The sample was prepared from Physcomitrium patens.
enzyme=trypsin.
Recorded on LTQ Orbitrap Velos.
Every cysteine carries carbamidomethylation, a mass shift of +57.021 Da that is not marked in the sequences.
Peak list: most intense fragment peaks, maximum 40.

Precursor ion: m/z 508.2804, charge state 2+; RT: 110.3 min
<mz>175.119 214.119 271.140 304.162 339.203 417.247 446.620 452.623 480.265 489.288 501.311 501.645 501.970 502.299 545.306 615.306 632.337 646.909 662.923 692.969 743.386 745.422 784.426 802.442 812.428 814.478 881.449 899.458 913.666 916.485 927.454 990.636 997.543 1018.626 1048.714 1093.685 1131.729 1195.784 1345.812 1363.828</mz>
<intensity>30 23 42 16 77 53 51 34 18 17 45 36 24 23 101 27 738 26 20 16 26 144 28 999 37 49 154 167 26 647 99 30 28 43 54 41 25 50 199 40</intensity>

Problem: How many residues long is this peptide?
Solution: 9 residues.

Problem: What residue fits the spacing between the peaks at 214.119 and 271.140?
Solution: Peak-to-peak difference 57.021; matches glycine (G), residue mass 57.021.

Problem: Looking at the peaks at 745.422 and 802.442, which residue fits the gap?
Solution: Here the gap is 57.020, a match for glycine (G) with its residue mass of 57.021.

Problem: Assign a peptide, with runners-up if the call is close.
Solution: VNGLSQIER
Reliability: 0.99
Competing matches: none

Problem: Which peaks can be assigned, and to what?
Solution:
- 175.119: y1+
- 304.162: y2+
- 417.247: y3+
- 545.306: y4+
- 632.337: y5+
- 745.422: y6+
- 802.442: y7+
- 916.485: y8+
- 214.119: b2+
- 271.140: b3+
- 615.306: y5-NH3+
- 784.426: y7-H2O+
- 899.458: y8-NH3+

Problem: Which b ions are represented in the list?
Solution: b2 and b3.

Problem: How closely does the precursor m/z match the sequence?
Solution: Calculated m/z: 508.2802; error: +0.4 ppm.

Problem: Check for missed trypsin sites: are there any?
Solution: No site was missed.